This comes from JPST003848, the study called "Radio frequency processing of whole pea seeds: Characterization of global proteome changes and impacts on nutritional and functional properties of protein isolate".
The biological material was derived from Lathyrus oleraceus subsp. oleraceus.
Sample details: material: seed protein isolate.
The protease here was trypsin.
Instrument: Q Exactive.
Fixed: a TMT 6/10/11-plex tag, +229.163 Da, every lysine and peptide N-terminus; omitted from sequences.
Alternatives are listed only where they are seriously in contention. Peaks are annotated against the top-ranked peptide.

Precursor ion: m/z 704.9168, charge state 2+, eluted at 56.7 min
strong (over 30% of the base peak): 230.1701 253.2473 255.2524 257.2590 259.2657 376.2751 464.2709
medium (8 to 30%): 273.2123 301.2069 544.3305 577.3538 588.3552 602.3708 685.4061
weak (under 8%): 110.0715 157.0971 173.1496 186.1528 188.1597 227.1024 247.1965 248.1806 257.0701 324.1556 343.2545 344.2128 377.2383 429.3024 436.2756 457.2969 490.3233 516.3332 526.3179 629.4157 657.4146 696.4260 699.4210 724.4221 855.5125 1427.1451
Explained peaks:
376.2751	y1
588.3552	y3
685.4061	y4
301.2069	b1
464.2709	b2
577.3538	b3
724.4221	b4
273.2123	a1
436.2756	a2
696.4260	a4
230.1701	whole tag
Proposed sequence: AYLFPPDK
Assignment confidence: 0.99
Also possible: none in contention
Molecular formula: C63[13C]8H107N11[15N]2O16 | Monoisotopic mass: 1407.8168 Da | Mass error: +1.6 ppm | Share of listed intensity explained: 37% | Cleavages seen: 6 of 7 | Organism: Pisum sativum | Precursor neutral mass: 1407.819 Da | Stretches of unproven order: P6-D7